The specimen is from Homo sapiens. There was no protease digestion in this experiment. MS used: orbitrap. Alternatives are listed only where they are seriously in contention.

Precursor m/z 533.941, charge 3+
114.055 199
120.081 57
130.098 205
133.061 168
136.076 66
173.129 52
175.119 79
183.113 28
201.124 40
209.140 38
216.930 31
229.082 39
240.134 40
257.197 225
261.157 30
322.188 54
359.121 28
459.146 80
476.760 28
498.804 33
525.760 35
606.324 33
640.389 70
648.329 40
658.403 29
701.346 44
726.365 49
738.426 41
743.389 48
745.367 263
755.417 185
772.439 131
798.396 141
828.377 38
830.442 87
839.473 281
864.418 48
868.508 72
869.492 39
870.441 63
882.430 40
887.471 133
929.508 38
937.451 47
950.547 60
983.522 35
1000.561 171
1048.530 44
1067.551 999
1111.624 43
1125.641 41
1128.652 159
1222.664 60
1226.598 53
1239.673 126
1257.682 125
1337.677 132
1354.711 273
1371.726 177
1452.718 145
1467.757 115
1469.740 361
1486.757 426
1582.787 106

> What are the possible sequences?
{"(+42.01)-ADNEKLDNQRLKN": "almost certain"}

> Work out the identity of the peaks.
  114.055 b1+
  133.061 y1+
  229.082 b2+
  261.157 y2+
  359.121 internal DNE
  658.403 y5+
  755.417 y6-NH3+
  772.439 y6+
  828.377 b7+
  870.441 y7-NH3+
  887.471 y7+
  983.522 y8-NH3+
  1000.561 y8+
  1111.624 y9-NH3+
  1128.652 y9+
  1226.598 b10+
  1239.673 y10-H2O+
  1257.682 y10+
  1354.711 y11-NH3+
  1371.726 y11+
  1467.757 b12+
  1469.740 y12-NH3+
  1486.757 y12+

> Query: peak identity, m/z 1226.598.
The identity of the m/z 1226.598 peak is b10+: the first 10 residues (ADNEKLDNQR), charge 1+.

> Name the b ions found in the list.
b1, b2, b7, b10 and b12.

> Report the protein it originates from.
Importin subunit alpha-3 (KPNA4, O00629), residues 2 to 14.

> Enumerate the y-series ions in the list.
y1, y2, y5, y6, y7, y8, y9, y10, y11 and y12.